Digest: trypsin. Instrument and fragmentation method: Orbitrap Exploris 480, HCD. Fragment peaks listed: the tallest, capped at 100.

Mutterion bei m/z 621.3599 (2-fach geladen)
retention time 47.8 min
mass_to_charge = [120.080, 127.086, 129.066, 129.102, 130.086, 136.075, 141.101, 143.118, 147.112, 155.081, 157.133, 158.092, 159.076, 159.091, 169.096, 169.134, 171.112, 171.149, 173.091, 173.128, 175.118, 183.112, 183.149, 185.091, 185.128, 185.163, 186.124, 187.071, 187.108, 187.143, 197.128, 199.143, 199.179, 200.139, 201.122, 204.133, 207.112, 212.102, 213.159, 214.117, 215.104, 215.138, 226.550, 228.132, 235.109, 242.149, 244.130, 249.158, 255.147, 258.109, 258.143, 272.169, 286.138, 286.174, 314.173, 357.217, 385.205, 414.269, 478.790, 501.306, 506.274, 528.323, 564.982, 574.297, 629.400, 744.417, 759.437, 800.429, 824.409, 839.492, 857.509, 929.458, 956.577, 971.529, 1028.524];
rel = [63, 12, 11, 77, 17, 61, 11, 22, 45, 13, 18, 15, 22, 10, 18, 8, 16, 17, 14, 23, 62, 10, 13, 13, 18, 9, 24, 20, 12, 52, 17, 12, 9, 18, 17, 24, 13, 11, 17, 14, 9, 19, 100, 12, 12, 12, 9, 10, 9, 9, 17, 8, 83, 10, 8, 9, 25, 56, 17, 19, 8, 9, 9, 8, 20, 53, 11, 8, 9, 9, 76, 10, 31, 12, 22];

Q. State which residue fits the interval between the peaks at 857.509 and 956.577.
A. Measured gap 99.068 versus residue mass 99.068: a match to valine (V).

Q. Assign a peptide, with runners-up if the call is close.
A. ADVVLDKSPLGK - very strong

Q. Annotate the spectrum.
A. y1-H2O at 129.102, y1-NH3 at 130.086, y1 at 147.112, a2 at 159.076, y2-H2O at 186.124, b2 at 187.071, y2-NH3 at 187.108, y2 at 204.133, a3 at 258.143, b3 at 286.138, b4 at 385.205, y4 at 414.269, y9++ at 478.790, y5 at 501.306, y10++ at 528.323, y6 at 629.400, y7 at 744.417, y8-H2O at 839.492, y8 at 857.509, y9 at 956.577

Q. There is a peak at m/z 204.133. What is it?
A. The peak at m/z 204.133 is assigned to y2, which represents the last 2 residues (GK), charge 1+.

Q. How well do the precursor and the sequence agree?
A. The error is +2.0 ppm, given a calculated m/z of 621.3586.

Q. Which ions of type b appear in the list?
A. b2, b3 and b4.